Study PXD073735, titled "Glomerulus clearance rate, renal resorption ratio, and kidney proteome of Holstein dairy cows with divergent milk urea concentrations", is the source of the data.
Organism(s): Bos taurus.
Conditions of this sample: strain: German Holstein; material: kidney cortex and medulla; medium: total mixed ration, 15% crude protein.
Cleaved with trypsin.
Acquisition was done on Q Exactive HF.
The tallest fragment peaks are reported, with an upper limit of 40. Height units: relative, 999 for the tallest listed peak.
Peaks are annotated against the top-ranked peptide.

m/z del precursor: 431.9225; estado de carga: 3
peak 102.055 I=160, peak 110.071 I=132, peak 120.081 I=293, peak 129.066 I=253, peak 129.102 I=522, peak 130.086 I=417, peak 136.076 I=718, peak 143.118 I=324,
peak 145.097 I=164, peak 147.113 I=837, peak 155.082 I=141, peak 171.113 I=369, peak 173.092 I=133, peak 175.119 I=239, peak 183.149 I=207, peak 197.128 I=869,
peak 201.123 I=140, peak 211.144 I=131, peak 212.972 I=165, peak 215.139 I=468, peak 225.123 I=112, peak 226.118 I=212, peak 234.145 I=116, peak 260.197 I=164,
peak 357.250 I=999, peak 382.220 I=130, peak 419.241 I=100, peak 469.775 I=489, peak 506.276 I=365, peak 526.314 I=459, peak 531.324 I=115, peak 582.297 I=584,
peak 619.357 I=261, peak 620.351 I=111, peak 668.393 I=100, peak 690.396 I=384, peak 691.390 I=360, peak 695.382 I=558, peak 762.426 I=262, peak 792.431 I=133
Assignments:
147.113 y1 +K
260.197 y2 +I
357.250 y3 +P
668.393 y6 +PVD
469.775 y8++ +NR
526.314 y9++ +L
129.102 y1-H2O
130.086 y1-NH3
225.123 b2-H2O
102.055 a1
215.139 a2
Putative peptide: EILNRPVDPIK
Certainty: confident, 99%
Mods: none; Formula: C58H100N16O17; Calculated mass: 1292.7452 Da; Explained intensity: 37%; Cleavages seen: 6 of 10; Organism: Bos taurus; Order not fixed by the main ion series: E1-I2, N4-R5, P6-D8